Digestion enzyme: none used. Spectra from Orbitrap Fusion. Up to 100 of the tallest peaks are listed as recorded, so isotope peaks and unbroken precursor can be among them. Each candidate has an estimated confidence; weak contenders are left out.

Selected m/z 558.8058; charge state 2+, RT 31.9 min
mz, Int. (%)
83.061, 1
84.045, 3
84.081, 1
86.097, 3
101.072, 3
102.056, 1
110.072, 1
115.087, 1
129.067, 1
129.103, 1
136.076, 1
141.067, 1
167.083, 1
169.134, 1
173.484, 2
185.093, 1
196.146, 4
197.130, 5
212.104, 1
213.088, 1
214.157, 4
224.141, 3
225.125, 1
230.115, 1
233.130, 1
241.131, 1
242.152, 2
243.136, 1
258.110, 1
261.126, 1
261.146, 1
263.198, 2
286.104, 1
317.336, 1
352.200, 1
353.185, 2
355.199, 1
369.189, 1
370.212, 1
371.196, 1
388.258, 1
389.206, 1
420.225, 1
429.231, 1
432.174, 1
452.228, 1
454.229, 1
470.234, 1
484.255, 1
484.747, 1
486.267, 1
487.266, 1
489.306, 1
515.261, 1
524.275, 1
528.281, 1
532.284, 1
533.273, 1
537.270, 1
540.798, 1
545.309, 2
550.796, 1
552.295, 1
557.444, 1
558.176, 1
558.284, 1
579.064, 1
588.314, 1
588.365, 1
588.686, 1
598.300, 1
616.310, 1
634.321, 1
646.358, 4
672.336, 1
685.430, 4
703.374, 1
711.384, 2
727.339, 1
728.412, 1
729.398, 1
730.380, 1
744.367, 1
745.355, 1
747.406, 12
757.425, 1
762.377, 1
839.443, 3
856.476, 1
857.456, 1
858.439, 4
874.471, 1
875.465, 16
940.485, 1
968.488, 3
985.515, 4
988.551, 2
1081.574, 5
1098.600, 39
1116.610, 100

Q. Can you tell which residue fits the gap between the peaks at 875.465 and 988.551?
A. Gap 113.086: leucine or isoleucine (L/I), residue mass 113.084.

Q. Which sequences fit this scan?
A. {"QLQTTRQEL": "firm"}

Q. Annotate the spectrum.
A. precursor 1116.610, y7 875.465, y6 747.406, b8 985.515, y5 646.358, y7-NH3 858.439, a2 214.157, immonium E-H2O 84.045, a1 101.072, immonium L/I 86.097, b7-NH3 839.443, b2-H2O 224.141, b8-NH3 968.488, b3-NH3 353.185, b6-NH3 711.384, y8 988.551, y4 545.309, b2 242.152, b2-NH3 225.125, y7-H2O 857.456, internal QTTR 487.266, immonium E 102.056, b8-H2O++ 484.255, b8-NH3++ 484.747, y2-H2O 243.136, y6-NH3 730.380, y6-H2O 729.398, b7 856.476, b7-NH3++ 420.225, y4-NH3 528.281, b4-NH3 454.229, y7-H2O++ 429.231, b6 728.412, y3 389.206, b3-H2O 352.200, b3 370.212, y8-NH3++ 486.267, y3-H2O 371.196, internal TRQE 515.261, y2 261.146

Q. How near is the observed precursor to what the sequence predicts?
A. Calculation gives m/z 558.8040, hence an error of +3.2 ppm.

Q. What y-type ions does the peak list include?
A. y2, y3, y4, y5, y6, y7 and y8.